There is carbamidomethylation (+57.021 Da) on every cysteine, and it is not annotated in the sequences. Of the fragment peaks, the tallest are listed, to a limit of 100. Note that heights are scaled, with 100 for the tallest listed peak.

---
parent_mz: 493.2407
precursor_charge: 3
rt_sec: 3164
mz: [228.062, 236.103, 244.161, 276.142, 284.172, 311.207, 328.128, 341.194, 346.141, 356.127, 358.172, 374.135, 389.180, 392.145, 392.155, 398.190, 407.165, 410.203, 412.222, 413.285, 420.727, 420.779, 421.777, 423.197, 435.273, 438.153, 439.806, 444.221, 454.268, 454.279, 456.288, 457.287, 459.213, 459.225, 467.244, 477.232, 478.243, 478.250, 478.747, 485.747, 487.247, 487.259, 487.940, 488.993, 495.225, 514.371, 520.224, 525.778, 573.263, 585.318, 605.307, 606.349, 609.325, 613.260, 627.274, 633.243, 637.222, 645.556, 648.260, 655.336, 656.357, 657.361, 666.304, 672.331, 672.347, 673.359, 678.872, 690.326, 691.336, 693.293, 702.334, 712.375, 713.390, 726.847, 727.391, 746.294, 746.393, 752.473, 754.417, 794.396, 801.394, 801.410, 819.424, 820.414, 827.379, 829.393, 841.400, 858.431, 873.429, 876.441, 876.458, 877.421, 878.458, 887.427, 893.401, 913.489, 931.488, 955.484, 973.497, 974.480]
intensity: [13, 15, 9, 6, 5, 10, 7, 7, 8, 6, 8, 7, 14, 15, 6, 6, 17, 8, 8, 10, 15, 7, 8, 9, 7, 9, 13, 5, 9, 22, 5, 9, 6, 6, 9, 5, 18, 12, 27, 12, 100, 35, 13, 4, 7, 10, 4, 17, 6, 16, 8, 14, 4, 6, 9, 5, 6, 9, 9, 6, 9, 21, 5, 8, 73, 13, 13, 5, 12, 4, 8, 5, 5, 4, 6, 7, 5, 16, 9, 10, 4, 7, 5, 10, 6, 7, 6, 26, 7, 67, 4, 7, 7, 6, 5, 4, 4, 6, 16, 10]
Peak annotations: 284.17 (y2), 341.19 (y3), 374.14 (b3-H2O), 389.18 (internal PGFS), 392.15 (b3), 454.28 (y4), 478.24 (y9-H2O++), 487.25 (y9++), 520.22 (internal PGFSM), 585.32 (y5), 655.34 (y6-NH3), 666.30 (b12++), 672.35 (y6), 801.41 (y7-H2O), 819.42 (y7), 858.43 (y8-H2O), 876.44 (y8), 893.40 (b8), 955.48 (y9-H2O), 973.50 (y9)
Ranking:
1. EDFIPGFSMLGHK (firm)
Modifications: none | Intensity explained: 37% | Bond coverage: 10 of 12 | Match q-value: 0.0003 | Protein match: Thiamine pyrophosphate enzyme TPP-binding domain-containing protein (NEF87_002873, A0ABY6HSV5) | Residues the ladder does not order: E1-F3

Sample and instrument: The specimen is from Candidatus Lokiarchaeum ossiferum. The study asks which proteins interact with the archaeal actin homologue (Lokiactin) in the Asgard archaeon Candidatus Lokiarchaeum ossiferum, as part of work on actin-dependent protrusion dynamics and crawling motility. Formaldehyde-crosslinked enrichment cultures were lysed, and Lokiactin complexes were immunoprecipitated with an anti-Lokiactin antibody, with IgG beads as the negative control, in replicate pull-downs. Protease used: trypsin. The instrument used was timsTOF HT.